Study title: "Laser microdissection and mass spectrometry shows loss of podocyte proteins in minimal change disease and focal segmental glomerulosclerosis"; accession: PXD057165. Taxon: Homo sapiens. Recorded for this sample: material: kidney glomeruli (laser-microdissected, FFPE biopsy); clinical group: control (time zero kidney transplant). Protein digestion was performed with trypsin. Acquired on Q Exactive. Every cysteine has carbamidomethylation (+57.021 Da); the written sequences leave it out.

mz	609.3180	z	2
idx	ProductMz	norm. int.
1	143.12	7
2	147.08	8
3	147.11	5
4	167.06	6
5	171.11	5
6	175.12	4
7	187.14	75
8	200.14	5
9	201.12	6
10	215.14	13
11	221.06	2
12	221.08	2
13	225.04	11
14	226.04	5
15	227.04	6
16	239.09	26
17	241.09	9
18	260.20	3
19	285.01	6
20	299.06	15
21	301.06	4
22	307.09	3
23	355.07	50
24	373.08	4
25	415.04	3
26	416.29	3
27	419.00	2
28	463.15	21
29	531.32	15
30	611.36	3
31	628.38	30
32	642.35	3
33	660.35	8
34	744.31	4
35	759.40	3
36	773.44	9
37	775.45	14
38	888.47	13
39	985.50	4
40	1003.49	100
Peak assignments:
* 147.11 = y1
* 187.14 = a2
* 215.14 = b2
* 260.20 = y2
* 416.29 = y3
* 531.32 = y4
* 642.35 = y5-H2O
* 660.35 = y5
* 773.44 = y6
* 888.47 = y7
* 1003.49 = y8
Likeliest peptide: TIDDLEDK(+27.99)LK - high
Mods: formylation on K8; Theoretical neutral mass: 1216.6187 Da; Error: +2.3 ppm; Protein's organism: Homo sapiens